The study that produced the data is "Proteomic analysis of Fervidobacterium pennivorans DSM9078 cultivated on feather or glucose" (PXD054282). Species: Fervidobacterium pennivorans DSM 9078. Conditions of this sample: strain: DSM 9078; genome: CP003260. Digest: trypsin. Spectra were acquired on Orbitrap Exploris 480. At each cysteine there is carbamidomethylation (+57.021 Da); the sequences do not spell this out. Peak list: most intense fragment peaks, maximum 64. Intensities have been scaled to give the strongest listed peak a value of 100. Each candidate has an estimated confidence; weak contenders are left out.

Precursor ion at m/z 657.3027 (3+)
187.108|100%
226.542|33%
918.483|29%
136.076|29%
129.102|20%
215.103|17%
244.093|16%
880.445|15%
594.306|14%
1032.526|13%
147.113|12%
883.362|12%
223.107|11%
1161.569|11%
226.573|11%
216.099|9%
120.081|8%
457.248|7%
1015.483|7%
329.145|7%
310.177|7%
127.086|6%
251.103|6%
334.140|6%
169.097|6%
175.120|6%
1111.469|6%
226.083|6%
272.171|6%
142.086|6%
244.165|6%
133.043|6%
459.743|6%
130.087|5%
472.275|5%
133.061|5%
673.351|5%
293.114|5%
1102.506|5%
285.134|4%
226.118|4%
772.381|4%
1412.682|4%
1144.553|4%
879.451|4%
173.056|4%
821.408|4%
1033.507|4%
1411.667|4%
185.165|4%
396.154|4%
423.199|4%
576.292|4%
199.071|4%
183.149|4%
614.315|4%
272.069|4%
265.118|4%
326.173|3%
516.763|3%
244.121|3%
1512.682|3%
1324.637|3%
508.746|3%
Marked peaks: 147.11 y1 +K | 310.18 y2 +Y | 457.25 y3 +F | 594.31 y4 +H | 918.48 y7 +PNI | 459.74 y7²⁺ | 1032.53 y8 +N | 516.76 y8²⁺ | 1161.57 y9 +E | 1324.64 y10 +Y | 1411.67 y11 +S | 215.10 b2 +DV | 329.15 b3 +N | 129.10 y1-H2O | 130.09 y1-NH3 | 576.29 y4-H2O | 1144.55 y9-NH3 | 187.11 a2 | 216.10 int. NE-CO | 223.11 int. SY-CO | 226.08 int. NE-H2O | 244.09 int. NE | 251.10 int. SY | 265.12 int. YE-CO | 285.13 int. HF | 293.11 int. YE | 772.38 int. PNIHFY | 120.08 imm F | 136.08 imm Y | 1412.68 y11 M+1
Sequence: DVNETSYENPNIHFYK - 99%
Elemental formula: C88H124N22O30; Bond coverage: 11 of 15; Taxon: Fervidobacterium pennivorans; Residues the ladder does not order: D1-V2, E4-T5, P10-I12